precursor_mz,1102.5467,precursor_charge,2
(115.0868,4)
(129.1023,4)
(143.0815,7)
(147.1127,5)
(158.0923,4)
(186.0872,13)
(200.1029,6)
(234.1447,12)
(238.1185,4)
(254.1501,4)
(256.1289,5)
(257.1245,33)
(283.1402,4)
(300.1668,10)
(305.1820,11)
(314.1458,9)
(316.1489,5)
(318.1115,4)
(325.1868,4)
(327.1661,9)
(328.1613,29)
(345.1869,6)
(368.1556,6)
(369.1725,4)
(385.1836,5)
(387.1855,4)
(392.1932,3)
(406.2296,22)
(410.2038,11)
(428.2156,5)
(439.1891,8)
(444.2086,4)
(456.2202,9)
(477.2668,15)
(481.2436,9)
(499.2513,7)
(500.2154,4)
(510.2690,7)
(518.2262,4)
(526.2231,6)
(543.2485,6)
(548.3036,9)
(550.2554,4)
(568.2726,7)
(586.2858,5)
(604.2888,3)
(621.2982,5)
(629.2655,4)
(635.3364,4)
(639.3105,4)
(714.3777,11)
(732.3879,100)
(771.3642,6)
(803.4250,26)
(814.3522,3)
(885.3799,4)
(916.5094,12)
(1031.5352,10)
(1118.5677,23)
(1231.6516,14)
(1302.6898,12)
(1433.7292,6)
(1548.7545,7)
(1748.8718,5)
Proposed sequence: AANAQSLDMALSDLAPSAATASK
Reliability: 99%
Next best: nothing close
Mods: none; Chemical formula: C91H154N26O35S; Calculated mass: 2203.0791 Da; Neutral mass: 2203.079 Da
Marked peaks:
(115.0868,4) <a(2)>
(129.1023,4) <y(1)-H2O>
(143.0815,7) <b(2)>
(147.1127,5) <y(1)>
(158.0923,4) <internal AN-CO>
(186.0872,13) <internal AN>
(200.1029,6) <internal AQ>
(234.1447,12) <y(2)>
(238.1185,4) <internal APS-H2O>
(254.1501,4) <n/a>
(256.1289,5) <internal APS>
(257.1245,33) <b(3)>
(283.1402,4) <n/a>
(300.1668,10) <a(4)>
(305.1820,11) <y(3)>
(314.1458,9) <internal NAQ>
(316.1489,5) <internal SLD>
(318.1115,4) <internal DMA>
(325.1868,4) <n/a>
(327.1661,9) <internal APSA>
(328.1613,29) <b(4)>
(345.1869,6) <n/a>
(368.1556,6) <n/a>
(369.1725,4) <n/a>
(385.1836,5) <internal ANAQ>
(387.1855,4) <internal ALSD>
(392.1932,3) <n/a>
(406.2296,22) <y(4)>
(410.2038,11) <n/a>
(428.2156,5) <internal PSAAT>
(439.1891,8) <b(5)-NH3>
(444.2086,4) <internal QSLD>
(456.2202,9) <b(5)>
(477.2668,15) <y(5)>
(481.2436,9) <n/a>
(499.2513,7) <internal PSAATA>
(500.2154,4) <n/a>
(510.2690,7) <n/a>
(518.2262,4) <n/a>
(526.2231,6) <b(6)-NH3>
(543.2485,6) <b(6)>
(548.3036,9) <y(6)>
(550.2554,4) <n/a>
(568.2726,7) <n/a>
(586.2858,5) <n/a>
(604.2888,3) <n/a>
(621.2982,5) <n/a>
(629.2655,4) <n/a>
(635.3364,4) <y(7)>
(639.3105,4) <b(7)-NH3>
(714.3777,11) <y(8)-H2O>
(732.3879,100) <y(8)>
(771.3642,6) <b(8)>
(803.4250,26) <y(9)>
(814.3522,3) <n/a>
(885.3799,4) <b(9)-NH3>
(916.5094,12) <y(10)>
(1031.5352,10) <y(11)>
(1118.5677,23) <y(12)>
(1231.6516,14) <y(13)>
(1302.6898,12) <y(14)>
(1433.7292,6) <y(15)>
(1548.7545,7) <y(16)>
(1748.8718,5) <y(18)>

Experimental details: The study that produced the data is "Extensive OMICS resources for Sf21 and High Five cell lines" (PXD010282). The study covers Spodoptera frugiperda and Trichoplusia ni. Sample conditions: strain: Sf21; material: cells; extract: tryptic peptides, high pH reversed-phase prefractionated; method: MaxQuant Andromeda peak list, HCD FTMS. Enzyme used for proteolysis: trypsin. Charge deconvolution was applied to those fragments whose charge was readable.